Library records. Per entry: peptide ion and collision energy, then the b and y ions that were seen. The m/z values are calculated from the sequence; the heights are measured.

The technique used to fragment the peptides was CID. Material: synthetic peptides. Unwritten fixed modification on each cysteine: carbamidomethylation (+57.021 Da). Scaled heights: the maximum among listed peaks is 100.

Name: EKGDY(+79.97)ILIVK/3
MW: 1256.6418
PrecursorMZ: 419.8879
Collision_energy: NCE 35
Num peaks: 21
129.576 3 b2²⁺
147.113 7 y1
158.087 1 b3²⁺
180.136 6 y3²⁺
215.600 10 b4²⁺
236.678 49 y4²⁺
246.181 19 y2
258.145 1 b2
293.220 7 y5²⁺
315.166 1 b3
337.115 1 b5²⁺
359.265 91 y3
414.735 12 y6²⁺
430.193 3 b4
450.199 9 b7²⁺
472.349 100 y4
506.741 7 b8²⁺
556.275 3 b9²⁺
585.433 4 y5
673.223 4 b5
786.307 7 b6

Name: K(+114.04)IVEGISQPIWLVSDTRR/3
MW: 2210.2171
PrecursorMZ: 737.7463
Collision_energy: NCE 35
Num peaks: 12
356.229 4 b2
432.268 2 y3
455.298 6 b3
584.340 2 b4
621.851 2 y10²⁺
729.397 3 y12²⁺
754.446 1 b6
785.939 3 y13²⁺
814.449 11 y14²⁺
878.971 16 y15²⁺
928.505 100 y16²⁺
985.047 3 y17²⁺

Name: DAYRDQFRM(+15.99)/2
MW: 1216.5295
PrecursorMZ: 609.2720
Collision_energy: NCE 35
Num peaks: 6
506.236 10 b4
526.749 30 b8²⁺
551.759 100 y8²⁺
597.281 25 y4
621.263 35 b5
712.308 5 y5

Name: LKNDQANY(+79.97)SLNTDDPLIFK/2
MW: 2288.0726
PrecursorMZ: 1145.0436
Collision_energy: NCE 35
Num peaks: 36
407.265 5 y3
471.256 7 b4
599.315 4 b5
617.402 97 y5
631.835 1 y11²⁺
670.352 4 b6
671.295 2 b11²⁺
732.429 17 y6
784.395 4 b7
810.371 1 y13²⁺
836.846 2 b14²⁺
847.456 6 y7
885.373 3 b15²⁺
909.919 2 y15²⁺
948.504 11 y8
967.433 2 y16²⁺
998.457 6 b17²⁺
1024.454 6 y17²⁺
1027.424 12 b8
1062.547 18 y9
1071.991 7 b18²⁺
1088.502 2 y18²⁺
1114.456 7 b9
1175.631 8 y10
1227.541 16 b10
1262.663 21 y11
1341.583 11 b11
1442.631 3 b12
1505.692 8 y12
1557.658 25 b13
1619.735 11 y13
1672.685 100 b14
1690.772 12 y14
1882.822 4 b16
1933.858 2 y16
1995.906 9 b17

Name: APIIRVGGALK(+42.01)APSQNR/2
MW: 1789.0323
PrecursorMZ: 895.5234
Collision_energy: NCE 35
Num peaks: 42
282.181 3 b3
289.162 2 y2
382.742 5 b8²⁺
395.265 7 b4
417.220 3 y3
418.261 6 b9²⁺
504.252 5 y4
513.788 3 y9²⁺
542.299 4 y10²⁺
551.366 24 b5
559.856 7 b11²⁺
570.810 6 y11²⁺
595.374 4 b12²⁺
601.305 39 y5
620.344 5 y12²⁺
643.901 5 b13²⁺
650.435 12 b6
672.342 40 y6
687.417 9 b14²⁺
698.394 8 y13²⁺
707.456 21 b7
751.446 3 b15²⁺
754.936 18 y14²⁺
764.478 13 b8
808.468 6 b16²⁺
811.478 23 y15²⁺
835.515 17 b9
842.448 37 y7
948.599 11 b10
955.532 28 y8
1026.569 10 y9
1083.591 28 y10
1118.704 47 b11
1140.612 73 y11
1189.742 100 b12
1239.680 58 y12
1286.794 2 b13
1373.826 5 b14
1395.781 4 y13
1501.885 6 b15
1508.866 2 y14
1615.928 16 b16

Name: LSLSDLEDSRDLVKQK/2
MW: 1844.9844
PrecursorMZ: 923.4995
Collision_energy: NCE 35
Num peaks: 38
275.171 4 y2
401.239 2 b4
403.266 12 y3
487.293 2 y8²⁺
502.335 4 y4
516.266 4 b5
544.807 1 y9²⁺
558.780 2 b10²⁺
609.328 2 y10²⁺
615.419 16 y5
616.294 6 b11²⁺
629.350 3 b6
665.870 29 y11²⁺
672.836 2 b12²⁺
722.370 3 b13²⁺
723.383 4 y12²⁺
730.446 6 y6
758.393 6 b7
766.899 10 y13²⁺
786.417 5 b14²⁺
823.441 14 y14²⁺
850.447 100 b15²⁺
866.957 10 y15²⁺
873.420 18 b8
886.547 3 y7
960.452 2 b9
973.579 58 y8
1088.606 17 y9
1116.553 8 b10
1217.648 10 y10
1231.580 39 b11
1330.733 14 y11
1344.664 20 b12
1443.733 70 b13
1445.759 5 y12
1532.792 3 y13
1571.828 52 b14
1699.886 1 b15

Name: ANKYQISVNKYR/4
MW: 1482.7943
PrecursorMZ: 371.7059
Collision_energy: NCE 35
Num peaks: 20
186.087 3 b2
256.145 2 y6³⁺
290.664 3 y4²⁺
293.840 2 y7³⁺
303.156 2 b5²⁺
338.182 3 y2
340.198 6 y5²⁺
359.698 2 b6²⁺
383.714 36 y6²⁺
390.880 4 y9³⁺
433.579 50 y10³⁺
437.235 1 b11³⁺
440.256 36 y7²⁺
466.277 19 y3
471.593 100 y11³⁺
477.246 3 b4
504.285 3 y8²⁺
580.320 3 y4
585.817 3 y9²⁺
605.304 2 b5

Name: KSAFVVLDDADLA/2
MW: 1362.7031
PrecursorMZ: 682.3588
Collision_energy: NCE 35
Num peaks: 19
203.139 2 y2
430.747 1 b8²⁺
434.240 3 b4
504.230 4 y5
523.779 2 b10²⁺
533.308 22 b5
581.293 35 b11²⁺
619.257 12 y6
632.377 37 b6
637.835 100 b12²⁺
732.341 20 y7
745.461 22 b7
831.409 18 y8
860.488 9 b8
930.478 4 y9
975.515 2 b9
1046.552 7 b10
1077.546 2 y10
1161.579 33 b11

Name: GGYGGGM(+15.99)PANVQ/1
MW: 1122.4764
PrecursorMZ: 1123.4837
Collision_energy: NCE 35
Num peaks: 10
528.278 56 y5
596.213 4 b7
675.313 4 y6
732.334 2 y7
764.303 17 b9
789.356 4 y8
846.377 17 y9
878.346 19 b10
977.415 100 b11
1009.441 10 y10

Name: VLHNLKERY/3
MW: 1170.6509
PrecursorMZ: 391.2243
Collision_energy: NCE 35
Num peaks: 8
213.160 4 b2
350.219 2 b3
411.727 3 y6²⁺
467.225 2 y3
480.257 100 y7²⁺
495.796 5 b8²⁺
536.799 23 y8²⁺
822.447 1 y6

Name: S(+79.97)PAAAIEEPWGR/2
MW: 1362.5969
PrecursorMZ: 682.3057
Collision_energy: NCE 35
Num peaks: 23
232.140 4 y2
265.058 11 b2
336.096 27 b3
407.133 21 b4
418.220 2 y3
443.725 1 y7²⁺
478.170 18 b5
479.243 5 y8²⁺
515.273 79 y4
550.280 9 y10²⁺
591.254 11 b6
598.807 5 y11²⁺
644.315 47 y5
720.296 7 b7
773.358 90 y6
849.339 16 b8
886.442 92 y7
946.392 2 b9
957.479 100 y8
1028.516 48 y9
1099.553 2 y10
1132.471 4 b10
1189.493 3 b11

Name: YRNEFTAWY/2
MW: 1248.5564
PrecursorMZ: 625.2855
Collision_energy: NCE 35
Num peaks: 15
182.081 4 y1
320.172 2 b2
368.160 26 y2
434.215 1 b3
439.198 5 y3
441.709 2 b7²⁺
534.749 100 b8²⁺
540.245 7 y4
563.257 3 b4
687.314 2 y5
710.326 13 b5
811.373 14 b6
882.410 59 b7
930.399 1 y7
1068.490 33 b8

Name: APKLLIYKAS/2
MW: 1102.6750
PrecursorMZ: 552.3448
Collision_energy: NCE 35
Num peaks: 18
169.097 2 b2
177.087 3 y2
297.192 9 b3
305.182 8 y3
410.276 25 b4
464.305 28 b8²⁺
468.245 79 y4
499.823 100 b9²⁺
516.826 32 y9²⁺
523.360 26 b5
581.329 24 y5
636.444 35 b6
694.413 33 y6
799.508 42 b7
807.497 25 y7
927.603 15 b8
935.592 10 y8
998.640 1 b9